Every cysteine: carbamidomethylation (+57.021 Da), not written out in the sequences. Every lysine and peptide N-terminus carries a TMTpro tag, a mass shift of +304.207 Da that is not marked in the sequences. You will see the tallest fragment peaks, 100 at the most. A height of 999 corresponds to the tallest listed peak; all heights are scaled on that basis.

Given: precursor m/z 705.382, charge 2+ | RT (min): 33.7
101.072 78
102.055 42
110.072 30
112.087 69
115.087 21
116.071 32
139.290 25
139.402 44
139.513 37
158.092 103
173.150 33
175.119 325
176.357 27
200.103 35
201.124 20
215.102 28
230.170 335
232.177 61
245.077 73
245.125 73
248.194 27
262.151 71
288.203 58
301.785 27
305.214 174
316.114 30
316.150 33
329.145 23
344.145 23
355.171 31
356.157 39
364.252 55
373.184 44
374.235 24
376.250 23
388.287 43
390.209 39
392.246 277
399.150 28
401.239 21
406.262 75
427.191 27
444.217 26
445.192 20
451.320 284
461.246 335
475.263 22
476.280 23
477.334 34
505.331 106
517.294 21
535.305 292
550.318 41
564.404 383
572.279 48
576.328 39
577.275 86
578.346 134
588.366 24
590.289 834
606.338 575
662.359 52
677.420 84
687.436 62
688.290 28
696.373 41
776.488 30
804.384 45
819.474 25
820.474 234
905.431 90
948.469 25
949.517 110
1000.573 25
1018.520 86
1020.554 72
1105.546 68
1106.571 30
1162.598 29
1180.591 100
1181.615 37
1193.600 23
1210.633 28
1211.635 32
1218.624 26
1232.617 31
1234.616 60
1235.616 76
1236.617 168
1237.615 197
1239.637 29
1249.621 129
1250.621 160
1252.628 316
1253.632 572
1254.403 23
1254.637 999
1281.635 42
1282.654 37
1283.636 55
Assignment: SITVN[+0.9840]EAQSR [99%]
Modified residues: deamidation on N5 | Cleavages seen: 8 of 9 | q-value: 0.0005 | Measured neutral mass: 1408.749 Da | Residues the ladder does not order: V4-N5
Ion assignments: 101.072: immonium Q; 102.055: immonium E; 112.087: immonium R-NH3; 158.092: y1-NH3; 175.119: y1; 245.125: y2-NH3; 262.151: y2; 305.214: tag ion; 316.114: internal-N[+0.9840]EA; 316.150: internal-TVN[+0.9840]; 329.145: internal-EAQ; 344.145: internal-VN[+0.9840]E; 364.252: a1; 373.184: y3-NH3; 390.209: y3; 392.246: b1; 444.217: y4-NH3; 445.192: internal-TVN[+0.9840]E; 461.246: y4; 477.334: a2; 505.331: b2; 572.279: y5-H2O; 588.366: b3-H2O; 590.289: y5; 687.436: b4-H2O; 688.290: y6-NH3; 696.373: parent-H2O++; 804.384: y7; 820.474: b5; 905.431: y8; 949.517: b6; 1018.520: y9; 1020.554: b7; 1218.624: b9-NH3

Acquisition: Derived from Arabidopsis thaliana. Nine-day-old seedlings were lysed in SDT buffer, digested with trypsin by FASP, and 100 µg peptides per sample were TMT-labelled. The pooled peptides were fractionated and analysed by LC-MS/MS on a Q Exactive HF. The sample: material: seedlings; medium: MS solid medium. Cleaved with trypsin. Instrument and fragmentation method: Q Exactive HF, HCD.